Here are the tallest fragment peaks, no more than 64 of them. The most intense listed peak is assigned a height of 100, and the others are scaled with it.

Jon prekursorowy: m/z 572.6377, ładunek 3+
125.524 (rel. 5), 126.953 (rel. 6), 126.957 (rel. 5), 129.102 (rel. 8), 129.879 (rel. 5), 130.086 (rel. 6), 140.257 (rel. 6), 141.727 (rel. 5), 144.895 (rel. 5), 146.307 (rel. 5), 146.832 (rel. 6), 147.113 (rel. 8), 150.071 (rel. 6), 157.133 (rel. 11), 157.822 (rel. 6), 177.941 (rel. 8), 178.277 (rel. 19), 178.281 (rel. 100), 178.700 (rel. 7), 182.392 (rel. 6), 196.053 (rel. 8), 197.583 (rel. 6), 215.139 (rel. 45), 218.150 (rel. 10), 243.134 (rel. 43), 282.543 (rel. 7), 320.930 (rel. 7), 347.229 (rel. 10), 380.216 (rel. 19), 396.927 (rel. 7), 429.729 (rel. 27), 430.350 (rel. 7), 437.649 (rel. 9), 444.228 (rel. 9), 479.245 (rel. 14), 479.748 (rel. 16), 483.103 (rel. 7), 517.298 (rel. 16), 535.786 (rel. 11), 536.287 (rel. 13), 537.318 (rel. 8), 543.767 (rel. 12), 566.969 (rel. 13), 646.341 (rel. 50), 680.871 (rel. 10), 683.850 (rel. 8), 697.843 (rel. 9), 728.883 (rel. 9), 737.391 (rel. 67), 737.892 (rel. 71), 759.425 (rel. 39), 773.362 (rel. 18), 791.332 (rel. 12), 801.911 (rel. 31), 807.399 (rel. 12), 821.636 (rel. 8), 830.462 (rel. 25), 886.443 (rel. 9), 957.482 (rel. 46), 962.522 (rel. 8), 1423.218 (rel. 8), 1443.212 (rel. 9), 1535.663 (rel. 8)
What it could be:
  LENMRELAIEEAVAK | almost certain, 99%
Chemical formula: C73H126N20O25S
Theoretical neutral mass: 1714.8924 Da
Backbone bonds with an ion: 9 of 14
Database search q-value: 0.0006
Species: Bacillus subtilis
Observed mass: 1714.891 Da
Fragment assignments:
129.102 → y1-H2O
130.086 → y1-NH3
147.113 → y1
215.139 → a2
218.150 → y2
243.134 → b2
380.216 → y7^2+
479.245 → b8^2+
479.748 → b8^2+ isotope
517.298 → y5
535.786 → b9^2+
536.287 → b9^2+ isotope
646.341 → y6
728.883 → y13-NH3^2+
737.391 → y13^2+
737.892 → y13^2+ isotope
759.425 → y7
773.362 → b6
801.911 → y14^2+
830.462 → y8
886.443 → b7
957.482 → b8

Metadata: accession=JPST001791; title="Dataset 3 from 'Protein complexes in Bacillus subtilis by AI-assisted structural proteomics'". The sample is from Bacillus subtilis subsp. subtilis str. 168. Cells crosslinked in suspension with DSSO, lysed; soluble proteome fractionated by protein SEC into pools; tryptic digestion; crosslinked peptides enriched by SCX and separated by peptide SEC; Orbitrap Fusion Lumos or Q Exactive HF LC-MS/MS. The protease used was trypsin. Run on Orbitrap Fusion Lumos.